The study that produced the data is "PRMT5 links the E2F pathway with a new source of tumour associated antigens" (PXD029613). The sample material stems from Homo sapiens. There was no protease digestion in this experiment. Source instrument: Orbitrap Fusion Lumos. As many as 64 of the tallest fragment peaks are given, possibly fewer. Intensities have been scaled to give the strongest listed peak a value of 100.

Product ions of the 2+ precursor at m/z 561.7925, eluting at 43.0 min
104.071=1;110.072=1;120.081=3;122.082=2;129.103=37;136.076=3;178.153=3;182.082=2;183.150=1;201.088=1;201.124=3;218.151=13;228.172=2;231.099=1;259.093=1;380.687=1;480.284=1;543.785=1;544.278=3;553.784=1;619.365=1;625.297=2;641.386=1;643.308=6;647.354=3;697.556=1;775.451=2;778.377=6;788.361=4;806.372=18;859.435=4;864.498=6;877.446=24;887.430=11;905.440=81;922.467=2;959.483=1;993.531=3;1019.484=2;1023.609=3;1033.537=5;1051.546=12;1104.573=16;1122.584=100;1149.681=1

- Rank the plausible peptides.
  EELRDYVKA (prob. 99%)

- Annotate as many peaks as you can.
  m/z 136.076: Imm-Y
m/z 201.124: y2-NH3+
m/z 218.151: y2+
m/z 231.099: a2+
m/z 259.093: b2+
m/z 480.284: y4+
m/z 625.297: b5-H2O+
m/z 643.308: b5+
m/z 778.377: a6+
m/z 788.361: b6-H2O+
m/z 806.372: b6+
m/z 864.498: y7+
m/z 877.446: a7+
m/z 887.430: b7-H2O+
m/z 905.440: b7+
m/z 1033.537: b8+
m/z 1122.584: parent+

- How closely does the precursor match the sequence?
  theoretical_mz=561.7931; error=-1.1 ppm.

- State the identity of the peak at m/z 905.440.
  Peak at m/z 905.440, assigned b7+: the first 7 residues (EELRDYV), charge 1+.

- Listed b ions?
  b2, b5, b6, b7 and b8.

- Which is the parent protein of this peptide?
  Cytoplasmic dynein 1 heavy chain 1 (DYNC1H1, Q14204), residues 2887 to 2895.